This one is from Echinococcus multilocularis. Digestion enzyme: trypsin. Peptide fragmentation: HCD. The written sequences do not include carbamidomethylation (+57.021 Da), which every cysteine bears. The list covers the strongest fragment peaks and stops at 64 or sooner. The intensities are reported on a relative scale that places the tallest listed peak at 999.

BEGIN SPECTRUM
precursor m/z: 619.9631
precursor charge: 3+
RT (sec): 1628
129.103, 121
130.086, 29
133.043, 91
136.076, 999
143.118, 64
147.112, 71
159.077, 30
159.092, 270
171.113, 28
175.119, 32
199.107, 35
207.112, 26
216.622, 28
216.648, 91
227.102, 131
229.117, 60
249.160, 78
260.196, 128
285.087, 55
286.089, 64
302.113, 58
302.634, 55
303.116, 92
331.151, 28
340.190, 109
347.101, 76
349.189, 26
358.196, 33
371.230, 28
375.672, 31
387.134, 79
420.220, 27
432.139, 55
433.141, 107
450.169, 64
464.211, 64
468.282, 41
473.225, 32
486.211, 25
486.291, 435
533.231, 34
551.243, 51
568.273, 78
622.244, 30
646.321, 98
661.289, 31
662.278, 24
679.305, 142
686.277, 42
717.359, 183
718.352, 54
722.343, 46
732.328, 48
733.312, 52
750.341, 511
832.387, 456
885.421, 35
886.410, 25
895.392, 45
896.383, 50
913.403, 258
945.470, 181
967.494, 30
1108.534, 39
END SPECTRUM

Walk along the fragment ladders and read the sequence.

The precursor at m/z 619.9631, charge 3+, has a neutral mass of 1856.867 Da.

The y series goes from the C-terminus, and its starting value is water plus a proton (19.018):
y1 147.112: +128.094 = K
y2 260.196: +113.084 = L/I
y4 486.291: +226.095 = a gap, perhaps E + P
y5 646.321: +160.030 = C(+57.02)
y6 717.359: +71.038 = A
y7 832.387: +115.028 = D
y8 945.470: +113.083 = L/I
y9 1108.534: +163.064 = Y
Going from the last y ion to the whole peptide (MH+): 749.34 = residues not identified by this step

Stepping through the b ions from the N-terminus, beginning from a proton (1.007):
b ion 349.189: +348.182 = residues not identified by this step
b ion 464.211: +115.022 = D
b ion 551.243: +87.032 = S
b ion 679.305: +128.062 = Q
b ion 750.341: +71.036 = A
b ion 913.403: +163.062 = Y

The steps fix [348.182]DSQAYLDAC[226.095]LK, where a mass stands for residues that they leave open. I and L are not distinguished.

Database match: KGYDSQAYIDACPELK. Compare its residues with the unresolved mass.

KGY accounts for the 348.182 gap (calc. 348.180).
PE accounts for the 226.095 gap (calc. 226.095).
Total: 1856.861 Da calculated, 1856.867 Da from the precursor.

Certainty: 99%
Matched peaks: y1-H2O+ at 129.103, y1-NH3+ at 130.086, C(cam) immonium at 133.043, Y immonium at 136.076, y1+ at 147.112, int PE-CO at 199.107, int PE at 227.102, int ID at 229.117, y2+ at 260.196, b6-H2O++ at 331.151, int DAC at 347.101, b3+ at 349.189, y3-H2O+ at 371.230, b7++ at 375.672, int CPE at 387.134, b4+ at 464.211, y4-H2O+ at 468.282, y4+ at 486.291, b5-H2O+ at 533.231, b5+ at 551.243, y5+ at 646.321, b6-H2O+ at 661.289, b6-NH3+ at 662.278, b6+ at 679.305, y6+ at 717.359, a7+ at 722.343, b7-H2O+ at 732.328, b7-NH3+ at 733.312, b7+ at 750.341, y7+ at 832.387, b8-H2O+ at 895.392, b8-NH3+ at 896.383, b8+ at 913.403, y8+ at 945.470, y9+ at 1108.534